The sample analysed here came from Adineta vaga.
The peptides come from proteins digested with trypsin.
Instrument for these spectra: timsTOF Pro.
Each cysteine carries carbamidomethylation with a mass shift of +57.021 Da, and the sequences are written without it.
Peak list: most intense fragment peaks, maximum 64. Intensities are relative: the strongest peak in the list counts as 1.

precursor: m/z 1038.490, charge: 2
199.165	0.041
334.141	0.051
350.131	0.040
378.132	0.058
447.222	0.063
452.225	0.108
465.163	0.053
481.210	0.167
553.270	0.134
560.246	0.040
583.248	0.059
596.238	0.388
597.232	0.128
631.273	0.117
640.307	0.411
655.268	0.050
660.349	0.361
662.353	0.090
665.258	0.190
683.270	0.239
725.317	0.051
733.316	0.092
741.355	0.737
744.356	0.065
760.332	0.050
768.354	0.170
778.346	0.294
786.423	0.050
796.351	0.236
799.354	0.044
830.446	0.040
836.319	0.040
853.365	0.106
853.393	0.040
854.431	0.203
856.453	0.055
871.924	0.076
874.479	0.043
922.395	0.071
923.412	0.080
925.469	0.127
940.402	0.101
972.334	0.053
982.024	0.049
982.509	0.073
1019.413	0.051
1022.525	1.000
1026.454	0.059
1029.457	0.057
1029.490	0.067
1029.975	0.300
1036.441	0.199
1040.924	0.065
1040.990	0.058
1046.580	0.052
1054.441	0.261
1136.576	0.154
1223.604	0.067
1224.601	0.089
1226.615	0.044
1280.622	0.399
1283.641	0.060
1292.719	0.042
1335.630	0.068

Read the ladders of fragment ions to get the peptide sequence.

The precursor ion (m/z 1038.490, charge 2+) has a neutral mass of 2074.965 Da.

y ladder from the C-terminus, baseline water + proton = 19.018:
y(n) 452.225: +433.207 = a stretch of undetermined residues
y(n) 553.270: +101.045 = T
y(n) 640.307: +87.037 = S
y(n) 741.355: +101.048 = T
y(n) 854.431: +113.076 = L/I
y(n) 925.469: +71.038 = A
y(n) 1022.525: +97.056 = P
y(n) 1136.576: +114.051 = N
y(n) 1223.604: +87.028 = S
y(n) 1280.622: +57.018 = G
Remaining mass between the last y ion and MH+: 795.35 = a stretch of undetermined residues

The b-ion series, read from the N-terminus, with a start of 1.007 (one proton):
b(n) 334.141: +333.134 = tentatively F + W, or M(+15.99) + W, order unknown
b(n) 481.210: +147.069 = F
b(n) 596.238: +115.028 = D
b(n) 683.270: +87.032 = S
b(n) 796.351: +113.081 = L/I
b(n) 853.365: +57.014 = G
b(n) 940.402: +87.037 = S
b(n) 1054.441: +114.039 = N
b(n) 1335.630: +281.189 = a stretch of undetermined residues

Combined: [333.134 Da]FDSLGSNPALTST[433.207 Da]. These steps give only the mass of each gap. Any L could be I.

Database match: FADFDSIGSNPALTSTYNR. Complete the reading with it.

The gap of 333.134 is FAD, calculated 333.132.
The gap of 433.207 is YNR, calculated 433.207.
Whole peptide: calculated 2074.960 Da, measured 2074.965.

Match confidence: confident
Fragment assignments:
  334.141 b3
  378.132 internal DFD
  452.225 y3
  465.163 internal DFDS
  481.210 b4
  553.270 y4
  596.238 b5
  640.307 y5
  655.268 a6
  665.258 b6-H2O
  683.270 b6
  741.355 y6
  768.354 a7
  778.346 b7-H2O
  796.351 b7
  853.365 b8
  854.431 y7
  871.924 y16 2+
  922.395 b9-H2O
  925.469 y8
  940.402 b9
  1022.525 y9
  1026.454 a10
  1029.490 precursor-H2O 2+
  1029.975 precursor-NH3 2+
  1036.441 b10-H2O
  1054.441 b10
  1136.576 y10
  1223.604 y11
  1224.601 y11 M+1
  1280.622 y12
  1335.630 b13